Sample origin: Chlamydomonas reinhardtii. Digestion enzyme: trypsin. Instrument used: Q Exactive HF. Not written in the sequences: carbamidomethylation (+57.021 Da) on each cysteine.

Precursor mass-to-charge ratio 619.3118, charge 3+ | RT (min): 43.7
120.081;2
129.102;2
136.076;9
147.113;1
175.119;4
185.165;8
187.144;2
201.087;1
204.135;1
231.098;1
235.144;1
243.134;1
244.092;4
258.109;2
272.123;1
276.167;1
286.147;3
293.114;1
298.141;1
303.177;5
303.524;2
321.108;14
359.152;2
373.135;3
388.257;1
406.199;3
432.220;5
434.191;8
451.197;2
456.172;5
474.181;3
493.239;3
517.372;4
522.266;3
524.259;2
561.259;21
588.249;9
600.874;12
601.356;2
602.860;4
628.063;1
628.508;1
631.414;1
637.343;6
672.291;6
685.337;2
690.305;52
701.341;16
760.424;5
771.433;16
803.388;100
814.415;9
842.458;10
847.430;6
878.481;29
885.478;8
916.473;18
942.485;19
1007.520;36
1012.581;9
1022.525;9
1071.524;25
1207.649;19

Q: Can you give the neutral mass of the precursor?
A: Using (m/z − 1.00728) × 3, the mass is 1854.914 Da.

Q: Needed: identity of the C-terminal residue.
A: Arginine [R].

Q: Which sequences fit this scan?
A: LVDQETVEGAILHM[Oxidation]ER
Estimated probability: 99%

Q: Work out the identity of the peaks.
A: 878.481 [y8-CH4SO] | 1071.524 [y9] | 942.485 [y8] | 1207.649 [y11-CH4SO] | 701.341 [y5] | 588.249 [y4] | 814.415 [y6] | 185.165 [a2] | 637.343 [y5-CH4SO] | 175.119 [y1] | 286.147 [y2-H2O] | 524.259 [y4-CH4SO] | 451.197 [y3]

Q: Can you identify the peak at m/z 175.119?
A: The ion at m/z 175.119 is y1, corresponding to the last residue (R), charge 1+.

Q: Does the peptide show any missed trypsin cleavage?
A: Count: 0.